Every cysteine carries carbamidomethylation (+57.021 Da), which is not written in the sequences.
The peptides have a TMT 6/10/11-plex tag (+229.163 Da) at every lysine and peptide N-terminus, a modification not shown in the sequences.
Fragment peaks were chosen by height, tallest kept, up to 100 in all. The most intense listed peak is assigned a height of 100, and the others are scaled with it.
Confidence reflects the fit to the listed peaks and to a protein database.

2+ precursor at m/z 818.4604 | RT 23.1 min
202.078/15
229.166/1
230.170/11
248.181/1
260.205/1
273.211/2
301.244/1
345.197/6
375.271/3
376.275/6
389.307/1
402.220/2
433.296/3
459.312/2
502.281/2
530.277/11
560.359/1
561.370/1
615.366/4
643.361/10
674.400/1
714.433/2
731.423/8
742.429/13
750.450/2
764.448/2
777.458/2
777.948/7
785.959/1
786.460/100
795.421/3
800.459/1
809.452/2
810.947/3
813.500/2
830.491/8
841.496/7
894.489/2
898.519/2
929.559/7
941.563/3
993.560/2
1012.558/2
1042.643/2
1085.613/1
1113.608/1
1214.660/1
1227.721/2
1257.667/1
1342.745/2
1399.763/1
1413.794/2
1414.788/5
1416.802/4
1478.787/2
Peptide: DGQIVVGNTM(ox)K (secure, 99%)
Chemical formula: C64[13C]8H124N16[15N]2O22S
Mass error: -0.3 ppm
Bond coverage: 10 of 10
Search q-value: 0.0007
Precursor neutral mass: 1634.906 Da
Residues the ladder does not order: none
Fragment ions:
tag ion: 230.17
b1+: 345.20
y1+: 376.28
b2+: 402.22
y2-CH4SO+: 459.31
a3+: 502.28
b3+: 530.28
y3-CH4SO+: 560.36
a4+: 615.37
b4+: 643.36
y4-CH4SO+: 674.40
a5+: 714.43
y5-CH4SO+: 731.42
b5+: 742.43
precursor-CH4SO++: 786.46
y5+: 795.42
precursor-H2O++: 809.45
a6+: 813.50
y6-CH4SO+: 830.49
b6+: 841.50
y6+: 894.49
b7+: 898.52
y7-CH4SO+: 929.56
y7+: 993.56
b8+: 1012.56
y8-CH4SO+: 1042.64
a9+: 1085.61
b9+: 1113.61
y10-CH4SO+: 1227.72

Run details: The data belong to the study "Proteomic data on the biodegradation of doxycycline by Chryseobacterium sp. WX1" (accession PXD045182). Biological source: Chryseobacterium sp. P567. Conditions of this sample: strain: WX1; material: cells; time: 24 h; medium: doxycycline degradation medium. The proteins had been digested by trypsin. Acquisition: HCD on Orbitrap Exploris 480.